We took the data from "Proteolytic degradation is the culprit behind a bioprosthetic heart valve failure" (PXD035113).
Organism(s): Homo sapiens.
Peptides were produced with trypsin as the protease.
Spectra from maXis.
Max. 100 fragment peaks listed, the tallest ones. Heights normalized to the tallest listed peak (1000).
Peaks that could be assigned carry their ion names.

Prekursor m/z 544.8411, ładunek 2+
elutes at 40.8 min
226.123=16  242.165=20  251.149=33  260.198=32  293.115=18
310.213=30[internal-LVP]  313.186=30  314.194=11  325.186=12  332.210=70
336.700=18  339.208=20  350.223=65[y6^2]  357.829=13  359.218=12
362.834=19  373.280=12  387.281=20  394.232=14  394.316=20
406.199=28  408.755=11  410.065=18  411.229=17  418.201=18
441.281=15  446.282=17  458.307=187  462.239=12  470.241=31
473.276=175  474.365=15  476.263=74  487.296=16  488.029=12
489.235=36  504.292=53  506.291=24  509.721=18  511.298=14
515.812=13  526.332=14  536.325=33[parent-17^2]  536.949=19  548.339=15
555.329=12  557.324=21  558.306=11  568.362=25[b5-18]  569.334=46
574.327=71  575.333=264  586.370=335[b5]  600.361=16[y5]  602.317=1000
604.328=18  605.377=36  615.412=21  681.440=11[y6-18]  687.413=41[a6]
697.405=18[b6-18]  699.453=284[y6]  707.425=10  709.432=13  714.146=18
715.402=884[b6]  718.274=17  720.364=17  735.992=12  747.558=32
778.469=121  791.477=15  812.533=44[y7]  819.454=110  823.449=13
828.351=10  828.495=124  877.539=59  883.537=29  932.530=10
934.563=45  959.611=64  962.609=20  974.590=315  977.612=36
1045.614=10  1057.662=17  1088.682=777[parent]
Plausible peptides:
  YLLVPEKVK: 0.80
  something unlisted: 0.20
Observed mass: 1087.668 Da
Another precursor seems to contribute: HLVPGAPFLLQALVR, 3+, precursor 544.33. Ions: b5 504.292, b6 575.333, b8 819.454, y8 959.611